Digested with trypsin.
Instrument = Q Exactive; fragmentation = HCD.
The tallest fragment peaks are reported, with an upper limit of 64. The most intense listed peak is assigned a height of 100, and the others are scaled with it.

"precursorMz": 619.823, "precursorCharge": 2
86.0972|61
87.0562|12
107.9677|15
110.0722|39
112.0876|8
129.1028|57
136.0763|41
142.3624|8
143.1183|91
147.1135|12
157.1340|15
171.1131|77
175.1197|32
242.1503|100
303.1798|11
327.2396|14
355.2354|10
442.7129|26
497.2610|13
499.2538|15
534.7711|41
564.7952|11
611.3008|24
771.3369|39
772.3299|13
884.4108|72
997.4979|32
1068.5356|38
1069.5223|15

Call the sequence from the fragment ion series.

The precursor, m/z 619.823 with charge state 2+, has neutral mass 1237.631 Da.

y series, C-terminal end first, starting from the mass of water plus a proton (19.018):
y1 175.1197: +156.1019 = R
y2 303.1798: +128.0601 = Q
y3 497.2610: +194.0812 = H(+57.02)
y4 611.3008: +114.0398 = N
y5 771.3369: +160.0361 = C(+57.02)
y6 884.4108: +113.0739 = L/I
y7 997.4979: +113.0871 = L/I
y8 1068.5356: +71.0377 = A
How far from the last y ion to MH+? 170.10 = maybe A + V, or G + L/I; order not shown

From a start of one proton (1.007), the b ions read from the N-terminal end:
b2 171.1131: +170.1058 = maybe A + V, or G + L/I; order not shown
b3 242.1503: +71.0372 = A
b4 355.2354: +113.0851 = L/I

Putting the steps together: [170.1058 Da]ALLC[Carbamidomethyl]NH[Carbamidomethyl]QR. This is not a full sequence. Each L may be isoleucine.

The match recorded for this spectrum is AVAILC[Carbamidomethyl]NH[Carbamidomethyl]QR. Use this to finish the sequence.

170.1058: AV, 170.106 by calculation
Total: 1237.635 Da calculated, 1237.631 Da from the precursor.

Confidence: 90%
Peaks accounted for:
L/I immonium 86.0972
N immonium 87.0562
H immonium 110.0722
R-NH3 immonium 112.0876
a2 143.1183
b2 171.1131
y1 175.1197
b3 242.1503
y2 303.1798
a4 327.2396
b4 355.2354
y6++ 442.7129
y3 497.2610
y7++ 499.2538
y8++ 534.7711
y4 611.3008
y5 771.3369
y6 884.4108
y7 997.4979
y8 1068.5356